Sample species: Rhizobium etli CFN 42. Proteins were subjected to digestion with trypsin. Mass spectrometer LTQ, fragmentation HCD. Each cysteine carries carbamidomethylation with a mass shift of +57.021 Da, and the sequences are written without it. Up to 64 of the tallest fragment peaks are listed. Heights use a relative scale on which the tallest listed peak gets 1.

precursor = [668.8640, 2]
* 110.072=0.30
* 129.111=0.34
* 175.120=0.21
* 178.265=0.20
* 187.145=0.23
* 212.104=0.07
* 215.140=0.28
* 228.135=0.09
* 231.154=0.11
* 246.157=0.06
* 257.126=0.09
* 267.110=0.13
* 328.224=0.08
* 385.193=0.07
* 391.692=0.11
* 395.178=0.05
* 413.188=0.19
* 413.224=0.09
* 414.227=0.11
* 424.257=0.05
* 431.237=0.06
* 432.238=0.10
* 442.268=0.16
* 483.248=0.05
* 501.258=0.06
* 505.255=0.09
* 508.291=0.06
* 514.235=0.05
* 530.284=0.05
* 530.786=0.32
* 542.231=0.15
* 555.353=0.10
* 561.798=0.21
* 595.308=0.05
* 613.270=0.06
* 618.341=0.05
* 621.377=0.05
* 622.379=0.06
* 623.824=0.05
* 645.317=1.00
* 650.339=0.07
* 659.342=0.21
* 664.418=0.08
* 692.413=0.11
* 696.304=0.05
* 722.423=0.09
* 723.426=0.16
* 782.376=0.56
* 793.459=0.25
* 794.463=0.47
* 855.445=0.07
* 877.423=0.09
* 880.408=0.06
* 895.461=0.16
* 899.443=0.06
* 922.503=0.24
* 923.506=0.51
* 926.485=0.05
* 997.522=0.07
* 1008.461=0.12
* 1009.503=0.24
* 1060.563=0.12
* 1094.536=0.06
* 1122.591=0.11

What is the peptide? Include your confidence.
TLLNIHPMGNAR
Conf.: almost certain, 99%
Not ruled out: n/a

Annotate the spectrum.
[(110.072, "Imm-H"), (175.120, "y1"), (187.145, "a2"), (215.140, "b2"), (228.135, "LN internal"), (246.157, "y2"), (328.224, "b3"), (391.692, "y7^2+"), (424.257, "b4-H2O"), (442.268, "b4"), (505.255, "y9^2+"), (555.353, "b5"), (561.798, "y10^2+"), (618.341, "y11^2+"), (645.317, "y6"), (664.418, "a6"), (692.413, "b6"), (782.376, "y7"), (895.461, "y8"), (1009.503, "y9"), (1122.591, "y10")]

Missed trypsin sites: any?
No missed sites.